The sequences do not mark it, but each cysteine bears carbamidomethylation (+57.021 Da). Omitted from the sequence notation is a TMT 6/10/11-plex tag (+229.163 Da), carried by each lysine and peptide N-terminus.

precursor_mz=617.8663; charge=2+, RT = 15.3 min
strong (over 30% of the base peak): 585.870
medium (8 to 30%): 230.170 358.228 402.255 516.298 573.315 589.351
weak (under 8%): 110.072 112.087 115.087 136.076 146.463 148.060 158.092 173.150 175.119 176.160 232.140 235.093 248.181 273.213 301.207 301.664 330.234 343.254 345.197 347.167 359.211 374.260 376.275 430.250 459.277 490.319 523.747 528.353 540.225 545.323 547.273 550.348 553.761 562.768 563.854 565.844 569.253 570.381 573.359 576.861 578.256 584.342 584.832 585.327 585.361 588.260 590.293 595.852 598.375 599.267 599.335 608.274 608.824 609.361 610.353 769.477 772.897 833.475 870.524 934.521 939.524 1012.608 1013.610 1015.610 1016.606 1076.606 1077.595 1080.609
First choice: ATPVM[+15.9949]NK
Probability: 90%
Matched intensity: 47%
Bonds covered: 5 of 6
Measured neutral mass: 1233.718 Da
Peak annotations:
230.170	tag ion
273.213	a1
301.207	b1
374.260	a2
376.275	y1
402.255	b2
490.319	y2
570.381	a4
573.359	y3-64
585.870	precursor-64^2
598.375	b4
769.477	y5-64
833.475	y5
870.524	y6-64
934.521	y6

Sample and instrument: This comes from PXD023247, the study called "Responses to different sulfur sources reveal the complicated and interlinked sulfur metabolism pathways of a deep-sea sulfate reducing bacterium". The sample was taken from Oceanidesulfovibrio marinus. Recorded for this sample: run type: fraction series; strain: CS1; material: cells. Cleavage enzyme: trypsin. Setup: Q Exactive Plus, HCD.